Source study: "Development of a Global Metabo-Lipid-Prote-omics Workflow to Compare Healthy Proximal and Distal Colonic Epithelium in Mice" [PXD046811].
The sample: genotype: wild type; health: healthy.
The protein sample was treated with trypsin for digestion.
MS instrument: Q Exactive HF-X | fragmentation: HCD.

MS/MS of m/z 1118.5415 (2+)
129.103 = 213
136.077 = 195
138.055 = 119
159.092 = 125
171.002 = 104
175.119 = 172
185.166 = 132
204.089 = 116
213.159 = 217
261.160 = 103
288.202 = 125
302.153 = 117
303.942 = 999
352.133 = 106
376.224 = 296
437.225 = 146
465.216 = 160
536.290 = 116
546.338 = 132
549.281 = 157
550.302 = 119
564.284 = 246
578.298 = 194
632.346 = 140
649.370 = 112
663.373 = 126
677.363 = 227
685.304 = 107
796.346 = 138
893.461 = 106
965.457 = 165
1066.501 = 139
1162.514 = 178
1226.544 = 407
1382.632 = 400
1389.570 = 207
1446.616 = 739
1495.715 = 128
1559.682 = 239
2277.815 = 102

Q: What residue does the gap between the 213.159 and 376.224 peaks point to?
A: The residue mass of tyrosine (Y) is 163.063, which matches the gap of 163.065.

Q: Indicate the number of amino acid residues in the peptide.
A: Residues: 19.

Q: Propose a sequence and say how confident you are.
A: LVYMGLLGYC(+57.02)TGLMDNM(+15.99)LR, 95%; else LVYMGLLGYC(+57.02)TGLM(+15.99)DNMLR, 5%

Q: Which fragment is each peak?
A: 175.12 -> y1, 288.20 -> y2, 549.28 -> y4, 965.46 -> y8, 1066.50 -> y9, 1226.54 -> y10, 1446.62 -> y12, 1559.68 -> y13, 213.16 -> b2, 376.22 -> b3, 564.28 -> b5, 677.36 -> b6, 185.17 -> a2, 536.29 -> a5, 649.37 -> a6, 302.15 -> int(MGL), 352.13 -> int(YMG), 465.22 -> int(YMGL), 136.08 -> Y immonium

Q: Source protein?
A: NADH dehydrogenase [ubiquinone] 1 subunit C2 (Ndufc2, Q9CQ54), residues 31 to 49.

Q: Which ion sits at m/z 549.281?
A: The peak at m/z 549.281 is assigned to y4, which represents the last 4 residues (NMLR), charge 1+.